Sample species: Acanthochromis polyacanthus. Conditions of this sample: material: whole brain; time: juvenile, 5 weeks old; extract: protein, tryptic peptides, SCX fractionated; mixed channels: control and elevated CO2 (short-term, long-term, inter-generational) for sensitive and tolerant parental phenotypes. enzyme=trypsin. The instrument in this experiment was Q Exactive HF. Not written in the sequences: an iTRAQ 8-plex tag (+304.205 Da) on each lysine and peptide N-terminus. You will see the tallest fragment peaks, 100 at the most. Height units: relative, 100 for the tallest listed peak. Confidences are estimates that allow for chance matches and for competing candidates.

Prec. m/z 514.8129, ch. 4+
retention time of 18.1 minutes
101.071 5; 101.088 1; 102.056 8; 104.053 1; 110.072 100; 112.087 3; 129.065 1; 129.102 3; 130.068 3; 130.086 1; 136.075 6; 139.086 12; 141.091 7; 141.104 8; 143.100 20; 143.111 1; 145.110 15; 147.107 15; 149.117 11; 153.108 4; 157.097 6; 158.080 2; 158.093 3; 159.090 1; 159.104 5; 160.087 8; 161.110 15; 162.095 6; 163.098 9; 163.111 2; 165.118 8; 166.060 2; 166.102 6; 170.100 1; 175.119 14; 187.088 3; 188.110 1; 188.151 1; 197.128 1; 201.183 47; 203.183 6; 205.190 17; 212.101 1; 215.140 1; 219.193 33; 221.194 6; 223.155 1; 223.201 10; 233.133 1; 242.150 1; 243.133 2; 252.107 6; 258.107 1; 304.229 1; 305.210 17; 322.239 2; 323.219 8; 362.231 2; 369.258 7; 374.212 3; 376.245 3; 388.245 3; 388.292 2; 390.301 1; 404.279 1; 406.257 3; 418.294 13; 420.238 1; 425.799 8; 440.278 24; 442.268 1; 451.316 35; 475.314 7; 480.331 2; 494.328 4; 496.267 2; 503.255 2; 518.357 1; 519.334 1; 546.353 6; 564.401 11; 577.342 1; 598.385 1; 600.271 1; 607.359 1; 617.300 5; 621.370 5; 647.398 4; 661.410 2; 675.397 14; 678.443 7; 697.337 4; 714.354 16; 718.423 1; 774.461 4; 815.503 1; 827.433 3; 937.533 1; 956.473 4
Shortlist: {"KIHIELPNEQAR": 0.90}
Formula: C77[13C]14H154N26[15N]2O25 | Calculated mass: 2055.2050 Da | Precursor error: +8.5 ppm | Matched intensity: 29% | Backbone bonds with an ion: 10 of 11 | Organism: Acanthochromis polyacanthus | Measured neutral mass: 2055.222 Da | Order not fixed by the main ion series: Q10-A11
Matched peaks: {"y1": 175.12, "y3": 374.21, "y4": 503.26, "y5": 617.30, "y6": 714.35, "y7": 827.43, "y8": 956.47, "b1²⁺": 369.26, "b2²⁺": 425.80, "b3²⁺": 494.33, "y1-NH3": 158.09, "y5-NH3": 600.27, "imm Q": 101.07, "imm E": 102.06, "imm H": 110.07, "imm R-NH3": 112.09, "tag ion": 305.21}